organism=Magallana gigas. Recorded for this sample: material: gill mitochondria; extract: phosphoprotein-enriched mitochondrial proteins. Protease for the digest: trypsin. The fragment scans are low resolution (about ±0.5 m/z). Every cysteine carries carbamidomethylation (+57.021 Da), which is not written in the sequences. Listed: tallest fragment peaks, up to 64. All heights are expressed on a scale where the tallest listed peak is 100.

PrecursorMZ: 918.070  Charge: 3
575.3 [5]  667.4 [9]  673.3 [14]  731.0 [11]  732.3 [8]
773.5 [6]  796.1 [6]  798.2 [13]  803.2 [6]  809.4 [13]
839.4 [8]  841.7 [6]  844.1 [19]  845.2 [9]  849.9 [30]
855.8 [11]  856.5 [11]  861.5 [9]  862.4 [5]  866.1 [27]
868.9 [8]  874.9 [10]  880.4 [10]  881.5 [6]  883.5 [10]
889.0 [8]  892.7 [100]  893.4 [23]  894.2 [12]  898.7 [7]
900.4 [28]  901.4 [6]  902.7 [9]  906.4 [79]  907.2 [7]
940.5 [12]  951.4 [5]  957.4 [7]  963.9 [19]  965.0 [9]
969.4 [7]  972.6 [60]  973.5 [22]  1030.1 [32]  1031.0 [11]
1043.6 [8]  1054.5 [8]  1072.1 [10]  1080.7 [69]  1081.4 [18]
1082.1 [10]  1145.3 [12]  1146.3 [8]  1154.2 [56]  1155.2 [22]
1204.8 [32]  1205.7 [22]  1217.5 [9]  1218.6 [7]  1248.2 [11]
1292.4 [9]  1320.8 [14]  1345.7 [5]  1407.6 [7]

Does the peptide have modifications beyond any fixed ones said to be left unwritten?
None to report.

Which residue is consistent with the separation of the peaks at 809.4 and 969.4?
gap=160.0; residue=cysteine (C) with carbamidomethylation; residue mass=160.0

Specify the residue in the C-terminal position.
Lysine, i.e. K.

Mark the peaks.
667.4	y6
839.4	y8 +GD
940.5	y9 +T
1054.5	y10 +N
1217.5	y11 +Y
1345.7	y12 +K
673.3	y12(2+)
731.0	y13(2+) +D
844.1	y15(2+) +PE
892.7	y16(2+) +P
972.6	y17(2+) +C
1030.1	y18(2+) +D
1080.7	y19(2+) +T
1154.2	y20(2+) +F
1204.8	y21(2+) +T
1248.2	y22(2+) +S
861.5	y23(3+) +S
809.4	b8
969.4	b9 +C
1292.4	b12 +PPE
1407.6	b13 +D
849.9	b15(2+) +KY
957.4	b17(2+) +NT
1043.6	b19(2+) +GD
575.3	b6-H2O
951.4	b9-H2O
1218.6	y11 iso1

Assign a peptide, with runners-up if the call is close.
#1 LGSSTFTDCPPEDKYNTGDAYAQSK [almost certain]